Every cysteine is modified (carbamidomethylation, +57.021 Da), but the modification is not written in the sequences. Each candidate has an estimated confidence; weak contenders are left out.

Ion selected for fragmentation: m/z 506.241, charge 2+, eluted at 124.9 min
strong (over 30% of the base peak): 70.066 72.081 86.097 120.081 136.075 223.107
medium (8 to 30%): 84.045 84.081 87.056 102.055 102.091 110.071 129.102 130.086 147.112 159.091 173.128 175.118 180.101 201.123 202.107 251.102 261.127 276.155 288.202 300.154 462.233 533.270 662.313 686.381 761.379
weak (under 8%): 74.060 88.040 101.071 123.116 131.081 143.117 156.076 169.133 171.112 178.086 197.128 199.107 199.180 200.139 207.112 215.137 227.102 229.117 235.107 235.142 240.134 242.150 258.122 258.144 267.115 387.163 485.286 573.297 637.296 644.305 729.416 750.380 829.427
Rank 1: SYVEAWEK (99%)
Molecular formula: C47H66N10O15; Calculated mass: 1010.4709 Da; Share of listed intensity explained: 44%; Cleavages seen: 6 of 7; From protein: Nebulin isoform X1 (neb, A0AC58GGB3); Position in protein: 2693-2700; Species: Danio rerio; Order not fixed by the main ion series: S1-Y2
Peak identities:
72.08	immonium V
84.05	immonium E-H2O
84.08	immonium K-NH3
102.06	immonium E
129.10	y1-H2O+
130.09	y1-NH3+
136.08	immonium Y
147.11	y1+
159.09	immonium W
223.11	a2+
251.10	b2+
258.14	y2-H2O+
276.16	y2+
300.15	int(VEA)
387.16	int(EAW)
462.23	y3+
533.27	y4+
644.31	y5-H2O+
662.31	y5+
761.38	y6+

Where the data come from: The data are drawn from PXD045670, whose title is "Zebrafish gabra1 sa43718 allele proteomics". Origin (species): Danio rerio. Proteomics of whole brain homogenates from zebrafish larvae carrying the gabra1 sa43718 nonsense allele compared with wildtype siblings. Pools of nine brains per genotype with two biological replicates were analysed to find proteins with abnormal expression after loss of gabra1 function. Conditions of this sample: material: whole brain homogenate. The protease here was trypsin. MS used: Q Exactive.